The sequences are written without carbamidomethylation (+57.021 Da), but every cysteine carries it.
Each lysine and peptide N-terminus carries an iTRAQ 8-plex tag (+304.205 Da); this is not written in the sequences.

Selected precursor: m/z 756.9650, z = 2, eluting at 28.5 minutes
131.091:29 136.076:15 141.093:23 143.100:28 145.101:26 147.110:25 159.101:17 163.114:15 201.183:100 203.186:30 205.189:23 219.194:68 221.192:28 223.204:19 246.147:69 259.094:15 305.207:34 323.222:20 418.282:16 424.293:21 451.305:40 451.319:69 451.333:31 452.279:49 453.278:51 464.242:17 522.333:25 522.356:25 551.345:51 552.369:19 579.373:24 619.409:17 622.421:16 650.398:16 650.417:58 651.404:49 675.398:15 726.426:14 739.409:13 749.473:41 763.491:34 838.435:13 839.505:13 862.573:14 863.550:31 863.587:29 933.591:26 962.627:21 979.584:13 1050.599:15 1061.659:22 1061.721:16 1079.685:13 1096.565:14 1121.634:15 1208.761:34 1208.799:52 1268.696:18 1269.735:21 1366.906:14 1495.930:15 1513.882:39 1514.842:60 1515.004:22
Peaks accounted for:
y1 451.319
y3 651.404
y5 863.550
y6 962.627
y7 1061.659
b1 452.279
b2 551.345
b3 650.417
b4 763.491
b5 862.573
b6 933.591
a1 424.293
a3 622.421
tag ion 305.207
Likeliest peptide: FVVIVAQ[Deamidated]K
Estimated confidence: fairly confident
Also possible: none close
Modified residues: deamidation on Q7
Formula: C58[13C]14H121N15[15N]2O17
Theoretical neutral mass: 1511.9537 Da
Error: -25.3 ppm
Intensity explained: 27%
Backbone bonds with an ion: 7 of 7
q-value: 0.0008
Neutral mass: 1511.915 Da

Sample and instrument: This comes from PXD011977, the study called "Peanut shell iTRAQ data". The sample under study is from Arachis hypogaea. Conditions of this sample: run type: fraction series; material: shell; extract: high-pH reversed-phase peptide fraction; itraq channels: mixed treatment conditions. The peptides result from digestion with trypsin. Mass spectrometer: TripleTOF 5600.